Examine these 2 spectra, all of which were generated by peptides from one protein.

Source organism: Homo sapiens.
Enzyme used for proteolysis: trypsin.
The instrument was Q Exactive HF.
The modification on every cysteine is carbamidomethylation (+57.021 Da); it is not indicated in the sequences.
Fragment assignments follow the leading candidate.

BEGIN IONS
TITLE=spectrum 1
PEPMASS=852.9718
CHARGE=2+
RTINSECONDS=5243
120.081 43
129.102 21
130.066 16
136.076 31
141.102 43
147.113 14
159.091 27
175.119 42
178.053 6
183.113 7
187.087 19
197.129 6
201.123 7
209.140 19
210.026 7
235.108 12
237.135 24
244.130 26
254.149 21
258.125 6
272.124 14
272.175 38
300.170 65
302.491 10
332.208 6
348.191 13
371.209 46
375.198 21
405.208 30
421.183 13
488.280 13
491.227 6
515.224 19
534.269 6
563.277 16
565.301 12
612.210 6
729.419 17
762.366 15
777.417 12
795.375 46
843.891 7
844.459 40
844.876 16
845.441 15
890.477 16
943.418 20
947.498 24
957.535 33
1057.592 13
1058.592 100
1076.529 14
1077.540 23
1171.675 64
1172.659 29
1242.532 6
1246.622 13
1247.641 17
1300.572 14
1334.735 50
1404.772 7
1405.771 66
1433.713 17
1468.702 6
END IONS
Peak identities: {"1058.592": "y9", "1405.771": "y12", "300.170": "b2", "1171.675": "y10", "1334.735": "y11", "371.209": "b3", "175.119": "y1", "844.459": "y7", "272.175": "a2", "957.535": "y8", "136.076": "imm. Y", "159.091": "imm. W", "375.198": "y3", "729.419": "y6", "348.191": "AYL internal", "488.280": "y4", "235.108": "AY internal", "258.125": "WA internal", "534.269": "b4"}
Best hit: LWAYLTIN[Deamidated]QLLAER, 90%; or LWAYLTINQ[Deamidated]LLAER, 5%

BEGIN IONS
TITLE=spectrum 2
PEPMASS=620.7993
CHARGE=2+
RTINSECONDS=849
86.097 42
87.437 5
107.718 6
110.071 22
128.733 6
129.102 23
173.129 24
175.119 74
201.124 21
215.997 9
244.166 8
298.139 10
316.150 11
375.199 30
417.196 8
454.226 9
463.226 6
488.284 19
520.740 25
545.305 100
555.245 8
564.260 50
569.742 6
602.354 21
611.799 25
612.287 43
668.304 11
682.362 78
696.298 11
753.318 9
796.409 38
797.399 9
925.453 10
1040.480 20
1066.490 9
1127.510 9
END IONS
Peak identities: {"545.305": "y5", "682.362": "y6", "175.119": "y1", "564.260": "y10^2", "612.287": "parent-NH3^2", "86.097": "imm. L/I", "796.409": "y7", "375.199": "y3", "611.799": "parent-H2O^2", "520.740": "y9^2", "173.129": "a2", "110.071": "imm. H", "201.124": "b2", "1040.480": "y9", "488.284": "y4", "696.298": "b6", "316.150": "b3", "668.304": "a6", "925.453": "y8", "298.139": "b3-H2O", "1127.510": "y10", "753.318": "b7", "1066.490": "b10", "454.226": "y8-H2O^2", "555.245": "y10-H2O^2", "463.226": "y8^2"}
Best hit: LSN[Deamidated]ENHGIAQ[Deamidated]R, 99%

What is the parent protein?
Inter-alpha-trypsin inhibitor heavy chain H2 (ITIH2, P19823).

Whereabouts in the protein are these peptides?
LSNENHGIAQR (465-475), LWAYLTINQLLAER (583-596).

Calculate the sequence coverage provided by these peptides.
3% coverage, from 25 of 946 residues.